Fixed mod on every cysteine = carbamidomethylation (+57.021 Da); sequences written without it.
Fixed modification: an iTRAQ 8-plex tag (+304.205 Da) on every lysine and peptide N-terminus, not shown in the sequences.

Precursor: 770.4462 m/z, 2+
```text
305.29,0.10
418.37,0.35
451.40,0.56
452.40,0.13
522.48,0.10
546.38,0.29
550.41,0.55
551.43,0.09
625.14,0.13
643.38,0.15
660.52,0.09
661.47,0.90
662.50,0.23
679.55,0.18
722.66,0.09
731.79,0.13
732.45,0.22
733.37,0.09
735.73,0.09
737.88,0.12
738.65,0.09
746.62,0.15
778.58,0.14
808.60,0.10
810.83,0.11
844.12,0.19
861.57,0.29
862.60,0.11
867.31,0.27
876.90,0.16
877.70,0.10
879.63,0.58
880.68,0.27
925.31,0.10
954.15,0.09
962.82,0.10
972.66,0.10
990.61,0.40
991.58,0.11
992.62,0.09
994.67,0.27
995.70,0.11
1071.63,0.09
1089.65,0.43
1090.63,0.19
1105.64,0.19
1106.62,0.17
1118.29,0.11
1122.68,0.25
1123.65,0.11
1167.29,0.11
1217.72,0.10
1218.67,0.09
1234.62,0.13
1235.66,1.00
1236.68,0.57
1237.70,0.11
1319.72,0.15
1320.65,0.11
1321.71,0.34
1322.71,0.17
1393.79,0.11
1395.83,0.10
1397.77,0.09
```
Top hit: LQDAEEVK (confidence 99%)
Mods: only the fixed ones; Chemical formula: C53[13C]14H114N16[15N]2O22; Calculated monoisotopic mass: 1538.8765 Da; Error: +0.8 ppm; Share of listed intensity explained: 54%; Bonds covered: 7 of 7; Protein: Kinesin heavy chain isoform 5C (Kif5c, P56536); Observed mass: 1538.878 Da
Matched peaks: 451.40 is y1 +K; 550.41 is y2 +V; 679.55 is y3 +E; 808.60 is y4 +E; 879.63 is y5 +A; 994.67 is y6 +D; 1122.68 is y7 +Q; 418.37 is b1 +L; 546.38 is b2 +Q; 661.47 is b3 +D; 732.45 is b4 +A; 861.57 is b5 +E; 990.61 is b6 +E; 1089.65 is b7 +V; 1105.64 is y7-NH3; 643.38 is b3-H2O; 972.66 is b6-H2O; 1071.63 is b7-H2O; 452.40 is y1 13C; 551.43 is y2 13C; 733.37 is b4 13C; 880.68 is y5 13C; 991.58 is b6 13C; 995.70 is y6 13C; 1090.63 is b7 13C; 1106.62 is y7-NH3 13C; 1123.65 is y7 13C

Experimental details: Sample organism: Rattus rattus. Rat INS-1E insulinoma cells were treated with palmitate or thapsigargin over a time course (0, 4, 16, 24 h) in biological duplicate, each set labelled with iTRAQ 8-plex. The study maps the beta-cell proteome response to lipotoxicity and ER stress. Experimental condition: material: INS-1E insulinoma cells; strain: INS-1E. Protein cleavage by trypsin. Instrument used: LTQ Orbitrap Velos. Fragmentation used: CID. Fragment tolerance: 0.5 m/z.